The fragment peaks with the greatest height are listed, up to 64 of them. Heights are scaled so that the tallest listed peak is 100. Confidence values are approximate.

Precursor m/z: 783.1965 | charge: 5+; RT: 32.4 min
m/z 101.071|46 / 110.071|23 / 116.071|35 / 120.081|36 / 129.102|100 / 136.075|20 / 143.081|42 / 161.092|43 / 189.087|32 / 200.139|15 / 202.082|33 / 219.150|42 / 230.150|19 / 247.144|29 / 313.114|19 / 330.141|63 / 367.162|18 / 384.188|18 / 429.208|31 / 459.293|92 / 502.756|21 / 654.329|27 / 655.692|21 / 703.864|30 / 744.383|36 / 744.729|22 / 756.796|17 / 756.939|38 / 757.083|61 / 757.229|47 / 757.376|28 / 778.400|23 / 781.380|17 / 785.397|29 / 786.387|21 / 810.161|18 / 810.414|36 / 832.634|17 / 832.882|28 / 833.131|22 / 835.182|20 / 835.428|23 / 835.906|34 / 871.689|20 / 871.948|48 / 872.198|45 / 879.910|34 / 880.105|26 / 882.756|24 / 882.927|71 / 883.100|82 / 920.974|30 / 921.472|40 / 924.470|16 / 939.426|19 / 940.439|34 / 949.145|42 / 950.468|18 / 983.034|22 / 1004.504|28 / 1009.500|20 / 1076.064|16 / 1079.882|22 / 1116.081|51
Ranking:
* SNQVFVYTKPGMDITPTVMKELNKDAPEGFDPSKK	0.90
Modified residues: none
Formula: C174H275N43O55S2
Calculated mass: 3910.9485 Da
Precursor mass error: -0.6 ppm
Intensity explained: 31%
From protein: Outer membrane chaperone Skp (OmpH) (Amuc_0405, B2UND1)
Species: Akkermansia muciniphila
Precursor neutral mass: 3910.946 Da
Peaks accounted for: 459.293 [y(4)], 230.150 [y(4)++], 1004.504 [y(9)], 502.756 [y(9)++], 1116.081 [y(20)++], 744.383 [y(20)+++], 949.145 [y(26)+++], 1079.882 [y(29)+++], 202.082 [b(2)], 330.141 [b(3)], 429.208 [b(4)], 129.102 [y(1)-H2O], 313.114 [b(3)-NH3], 101.071 [immonium Q], 120.081 [immonium F], 136.075 [immonium Y]

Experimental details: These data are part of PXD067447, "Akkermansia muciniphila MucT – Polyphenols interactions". The sample material stems from Akkermansia muciniphila ATCC BAA-835. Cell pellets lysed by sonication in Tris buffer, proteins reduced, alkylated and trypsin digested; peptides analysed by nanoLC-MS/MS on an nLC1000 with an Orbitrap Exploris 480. Recorded for this sample: strain: MucT (ATCC BAA-835); material: cells; medium: basal medium; treatment: vehicle control; time: 21 h. Proteins were digested with trypsin. Data were collected with HCD fragmentation on Orbitrap Exploris 480.